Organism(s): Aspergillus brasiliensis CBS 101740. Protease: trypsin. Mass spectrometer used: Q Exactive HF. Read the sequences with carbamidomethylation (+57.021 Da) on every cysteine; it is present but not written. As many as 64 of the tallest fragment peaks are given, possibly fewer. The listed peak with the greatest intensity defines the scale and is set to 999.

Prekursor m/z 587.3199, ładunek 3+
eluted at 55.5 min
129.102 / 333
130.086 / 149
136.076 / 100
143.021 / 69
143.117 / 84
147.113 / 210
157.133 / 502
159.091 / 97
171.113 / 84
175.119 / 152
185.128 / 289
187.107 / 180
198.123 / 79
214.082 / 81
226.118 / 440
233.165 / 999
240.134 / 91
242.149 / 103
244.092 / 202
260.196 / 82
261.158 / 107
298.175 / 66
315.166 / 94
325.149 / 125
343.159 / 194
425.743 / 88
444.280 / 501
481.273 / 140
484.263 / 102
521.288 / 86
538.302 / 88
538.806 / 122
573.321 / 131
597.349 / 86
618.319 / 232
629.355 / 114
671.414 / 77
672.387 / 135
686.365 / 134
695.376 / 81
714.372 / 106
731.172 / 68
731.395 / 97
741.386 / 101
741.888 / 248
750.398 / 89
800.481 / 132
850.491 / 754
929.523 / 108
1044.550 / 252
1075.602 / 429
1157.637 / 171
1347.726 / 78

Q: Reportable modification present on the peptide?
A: Nope.

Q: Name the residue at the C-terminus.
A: Lysine (K).

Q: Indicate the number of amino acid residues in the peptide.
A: Its length is 15 residues.

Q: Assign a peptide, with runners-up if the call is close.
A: FIQDVLDEKVEPSIK, confident

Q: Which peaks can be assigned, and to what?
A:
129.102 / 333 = y1-H2O
130.086 / 149 = y1-NH3
136.076 / 100 = ?
143.021 / 69 = ?
143.117 / 84 = ?
147.113 / 210 = y1
157.133 / 502 = ?
159.091 / 97 = ?
171.113 / 84 = ?
175.119 / 152 = ?
185.128 / 289 = ?
187.107 / 180 = ?
198.123 / 79 = ?
214.082 / 81 = ?
226.118 / 440 = ?
233.165 / 999 = a2
240.134 / 91 = ?
242.149 / 103 = ?
244.092 / 202 = ?
260.196 / 82 = y2
261.158 / 107 = b2
298.175 / 66 = int PSI
315.166 / 94 = ?
325.149 / 125 = ?
343.159 / 194 = int QDV
425.743 / 88 = ?
444.280 / 501 = y4
481.273 / 140 = ?
484.263 / 102 = ?
521.288 / 86 = ?
538.302 / 88 = ?
538.806 / 122 = ?
573.321 / 131 = y5
597.349 / 86 = ?
618.319 / 232 = ?
629.355 / 114 = ?
671.414 / 77 = ?
672.387 / 135 = y6
686.365 / 134 = y12(2+)
695.376 / 81 = ?
714.372 / 106 = ?
731.172 / 68 = ?
731.395 / 97 = ?
741.386 / 101 = y13-H2O(2+)
741.888 / 248 = y13-NH3(2+)
750.398 / 89 = y13(2+)
800.481 / 132 = y7
850.491 / 754 = ?
929.523 / 108 = y8
1044.550 / 252 = y9
1075.602 / 429 = ?
1157.637 / 171 = y10
1347.726 / 78 = ?

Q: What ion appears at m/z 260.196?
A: That's y2 at m/z 260.196, in other words the last 2 residues (IK), charge 1+.

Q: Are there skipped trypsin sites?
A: Number missed: 1, directly after K9.